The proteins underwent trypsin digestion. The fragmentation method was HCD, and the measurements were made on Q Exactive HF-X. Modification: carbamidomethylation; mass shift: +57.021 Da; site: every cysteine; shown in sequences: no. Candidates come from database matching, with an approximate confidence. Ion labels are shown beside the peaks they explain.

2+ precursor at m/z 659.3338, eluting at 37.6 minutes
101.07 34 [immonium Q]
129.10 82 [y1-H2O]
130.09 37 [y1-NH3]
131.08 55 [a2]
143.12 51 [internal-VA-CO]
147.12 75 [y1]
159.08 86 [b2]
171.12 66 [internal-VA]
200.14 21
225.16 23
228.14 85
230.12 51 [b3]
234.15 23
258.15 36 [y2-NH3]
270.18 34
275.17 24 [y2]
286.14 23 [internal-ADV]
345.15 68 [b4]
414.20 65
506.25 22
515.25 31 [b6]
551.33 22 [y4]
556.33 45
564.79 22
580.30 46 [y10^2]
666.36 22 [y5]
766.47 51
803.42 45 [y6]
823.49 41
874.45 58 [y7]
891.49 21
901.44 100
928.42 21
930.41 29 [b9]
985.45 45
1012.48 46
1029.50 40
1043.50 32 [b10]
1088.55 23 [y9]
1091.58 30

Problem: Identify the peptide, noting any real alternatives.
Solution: SAADVAHDYLQK [firm]

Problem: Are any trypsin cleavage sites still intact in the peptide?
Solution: No missed cleavages.

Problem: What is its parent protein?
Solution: Probable ergothioneine transporter EgtUBC (CNY62_00480, A0A1D2LYL4, Brochothrix thermosphacta), residues 488 to 499 (not unique: other genes encoding it, 1).

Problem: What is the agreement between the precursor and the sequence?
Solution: The deviation from the calculated m/z of 659.3253 is +12.9 ppm.